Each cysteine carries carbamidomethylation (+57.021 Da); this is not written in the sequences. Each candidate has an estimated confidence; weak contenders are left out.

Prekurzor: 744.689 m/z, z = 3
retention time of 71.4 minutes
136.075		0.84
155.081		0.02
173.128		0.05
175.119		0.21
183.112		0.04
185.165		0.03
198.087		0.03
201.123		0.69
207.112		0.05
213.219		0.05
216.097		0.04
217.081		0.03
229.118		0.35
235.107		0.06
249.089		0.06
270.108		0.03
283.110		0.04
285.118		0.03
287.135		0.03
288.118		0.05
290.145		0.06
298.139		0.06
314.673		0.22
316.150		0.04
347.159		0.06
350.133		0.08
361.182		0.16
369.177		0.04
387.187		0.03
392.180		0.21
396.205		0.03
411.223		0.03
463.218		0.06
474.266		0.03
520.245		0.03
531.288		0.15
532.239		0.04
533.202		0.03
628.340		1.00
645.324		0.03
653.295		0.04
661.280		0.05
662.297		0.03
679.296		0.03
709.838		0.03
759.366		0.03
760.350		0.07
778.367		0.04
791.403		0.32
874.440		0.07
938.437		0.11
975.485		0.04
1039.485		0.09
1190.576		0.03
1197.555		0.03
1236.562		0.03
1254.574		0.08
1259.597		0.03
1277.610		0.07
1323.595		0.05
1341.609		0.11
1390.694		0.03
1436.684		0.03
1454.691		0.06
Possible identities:
- DLYANTVLSGGTTM[+15.9949]YPGIADR isolated at M+1 (fairly confident, 90%)
Modifications: oxidation on M14; Elemental formula: C96H151N25O34S; Monoisotopic mass: 2230.0576 Da; Matched intensity: 86%; Cleavages seen: 16 of 20; Residues the ladder does not order: D1-L2, N5-V7, G11-T12
Annotated peaks: y_1 175.12 | y_2 290.15 | y_3 361.18 | y_4 474.27 | y_5 531.29 | y_6 628.34 | y_6 2+ 314.67 | y_7 791.40 | y_7 2+ 396.21 | y_8 938.44 | y_9 1039.49 | y_9 2+ 520.25 | y_11 1197.56 | y_12 1254.57 | y_13 1341.61 | y_14 1454.69 | b_2 229.12 | b_3 392.18 | b_4 463.22 | y_8-CH4SO 874.44 | y_9-CH4SO 975.49 | y_12-CH4SO 1190.58 | y_12-H2O 1236.56 | y_13-CH4SO 1277.61 | y_13-H2O 1323.60 | y_13-H2O 2+ 662.30 | y_14-CH4SO 1390.69 | y_14-H2O 1436.68 | b_6-NH3 661.28 | b_7-H2O 759.37 | b_7-NH3 760.35 | a_2 201.12 | PG internal 155.08 | NT-H2O internal 198.09 | YA-CO internal 207.11 | NT internal 216.10 | YA internal 235.11 | TM[+15.9949] internal 249.09 | ANT internal 287.14 | imm(Y) 136.08

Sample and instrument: Source organism: Mus musculus. Experimental condition: material: brain lysate; extract: RNA pulldown eluate (biotin elution). The digesting enzyme was trypsin. The peptides were measured on Q Exactive HF.